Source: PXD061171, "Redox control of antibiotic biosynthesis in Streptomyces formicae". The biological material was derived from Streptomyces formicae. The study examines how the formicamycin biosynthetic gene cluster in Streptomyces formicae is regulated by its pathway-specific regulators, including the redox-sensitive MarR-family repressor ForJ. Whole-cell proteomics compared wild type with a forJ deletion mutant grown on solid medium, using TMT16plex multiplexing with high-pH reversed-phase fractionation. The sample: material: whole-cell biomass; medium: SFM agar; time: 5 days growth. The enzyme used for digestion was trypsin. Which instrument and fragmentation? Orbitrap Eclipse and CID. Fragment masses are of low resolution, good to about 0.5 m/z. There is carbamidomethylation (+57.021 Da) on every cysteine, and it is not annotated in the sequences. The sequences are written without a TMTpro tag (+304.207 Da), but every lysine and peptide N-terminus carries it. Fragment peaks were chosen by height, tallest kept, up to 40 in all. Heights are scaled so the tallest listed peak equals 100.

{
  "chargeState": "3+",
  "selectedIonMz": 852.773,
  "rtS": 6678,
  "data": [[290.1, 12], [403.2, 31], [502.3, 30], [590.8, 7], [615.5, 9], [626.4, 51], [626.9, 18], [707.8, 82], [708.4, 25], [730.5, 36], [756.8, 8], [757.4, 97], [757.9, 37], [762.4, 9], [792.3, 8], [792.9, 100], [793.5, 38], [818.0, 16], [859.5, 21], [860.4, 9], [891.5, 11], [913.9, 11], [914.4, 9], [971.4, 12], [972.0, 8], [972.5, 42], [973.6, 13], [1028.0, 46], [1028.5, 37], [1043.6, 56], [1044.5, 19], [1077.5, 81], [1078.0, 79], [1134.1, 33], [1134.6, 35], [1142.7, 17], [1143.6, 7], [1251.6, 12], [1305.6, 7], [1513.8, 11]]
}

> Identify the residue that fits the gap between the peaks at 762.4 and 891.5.
A difference of 129.1 is observed; it matches glutamate (E), residue mass 129.0.

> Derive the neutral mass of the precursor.
From (m/z − 1.00728) × 3 we get 2555.297 Da.

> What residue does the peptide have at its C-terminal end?
It is arginine (R).

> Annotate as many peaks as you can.
290.1 (y(2) +DR), 403.2 (y(3) +I), 502.3 (y(4) +V), 615.5 (y(5) +I), 730.5 (y(6) +D), 859.5 (y(7) +E), 972.5 (y(8) +I), 1043.6 (y(9) +A), 1142.7 (y(10) +V), 1305.6 (y(11) +Y), 762.4 (b(4)), 891.5 (b(5) +E), 590.8 (b(7)++ +CE), 1251.6 (b(8) +A), 626.4 (b(8)++), 707.8 (b(9)++ +Y), 1513.8 (b(10) +V), 757.4 (b(10)++), 792.9 (b(11)++ +A), 913.9 (b(13)++ +IE), 971.4 (b(14)++ +D), 1028.0 (b(15)++ +I), 1077.5 (b(16)++ +V), 1134.1 (b(17)++ +I), 860.4 (y(7) iso1), 973.6 (y(8) iso1), 1044.5 (y(9) iso1), 1143.6 (y(10) iso1)

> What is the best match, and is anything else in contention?
CLALECEAYVAIEDIVIDR
Reliability: 0.99
Next best: none

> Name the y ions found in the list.
y2, y3, y4, y5, y6, y7, y8, y9, y10 and y11.

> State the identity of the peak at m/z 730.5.
m/z 730.5 is y(6): the last 6 residues (DIVIDR), charge 1+.

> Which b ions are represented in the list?
b4, b5, b7, b8, b9, b10, b11, b13, b14, b15, b16 and b17.